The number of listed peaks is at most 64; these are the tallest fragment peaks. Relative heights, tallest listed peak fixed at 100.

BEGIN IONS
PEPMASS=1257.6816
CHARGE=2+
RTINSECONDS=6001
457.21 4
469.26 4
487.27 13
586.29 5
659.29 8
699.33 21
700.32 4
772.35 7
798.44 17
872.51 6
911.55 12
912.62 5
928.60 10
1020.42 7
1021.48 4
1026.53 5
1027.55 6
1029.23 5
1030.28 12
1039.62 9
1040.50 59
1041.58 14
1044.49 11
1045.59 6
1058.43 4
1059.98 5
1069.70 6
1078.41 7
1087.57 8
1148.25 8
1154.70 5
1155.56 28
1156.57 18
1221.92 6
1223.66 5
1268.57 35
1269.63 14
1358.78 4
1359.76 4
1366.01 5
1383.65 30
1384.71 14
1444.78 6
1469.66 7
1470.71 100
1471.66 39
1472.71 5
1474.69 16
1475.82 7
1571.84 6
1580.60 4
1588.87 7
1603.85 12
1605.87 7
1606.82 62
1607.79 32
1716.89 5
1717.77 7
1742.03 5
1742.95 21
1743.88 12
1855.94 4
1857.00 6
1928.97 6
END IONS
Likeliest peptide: VLEDSDLK(+8)K(+8)SDIDEIVLVGGSTR(+10) (confidence 99%)
Theoretical neutral mass: 2513.3435 Da
Mass error: +2.1 ppm
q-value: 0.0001
Neutral mass: 2513.349 Da
Stretches of unproven order: V1-D4, S5-D6, G19-R23
Annotation: 457.21 = b4, 469.26 = y5-H2O, 487.27 = y5, 586.29 = y6, 659.29 = b6, 699.33 = y7, 700.32 = y7 M+1, 772.35 = b7, 798.44 = y8, 911.55 = y9, 912.62 = y9 M+1, 928.60 = y17(2+), 1026.53 = b9-H2O, 1027.55 = b9-NH3, 1040.50 = y10, 1041.58 = y10 M+1, 1044.49 = b9, 1045.59 = b9 M+1, 1155.56 = y11, 1156.57 = y11 M+1, 1268.57 = y12, 1269.63 = y12 M+1, 1383.65 = y13, 1384.71 = y13 M+1, 1470.71 = y14, 1471.66 = y14 M+1, 1474.69 = b13, 1475.82 = b13 M+1, 1588.87 = y15-H2O, 1603.85 = b14, 1606.82 = y15, 1607.79 = y15 M+1, 1716.89 = b15, 1717.77 = b15 M+1, 1742.95 = y16, 1743.88 = y16 M+1, 1855.94 = y17, 1857.00 = y17 M+1, 1928.97 = b17

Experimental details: Species sampled: Homo sapiens. Recorded for this sample: strain: RPE-1; material: cell lysate; extract: GFP nanotrap immunoprecipitation; silac channels: GFP (light), GFP-SNX3 (medium), GFP-SNX12 (heavy). Digestion was done with trypsin. Recorded with CID fragmentation (instrument: LTQ Orbitrap Velos). Fragment m/z values are accurate only to about 0.5.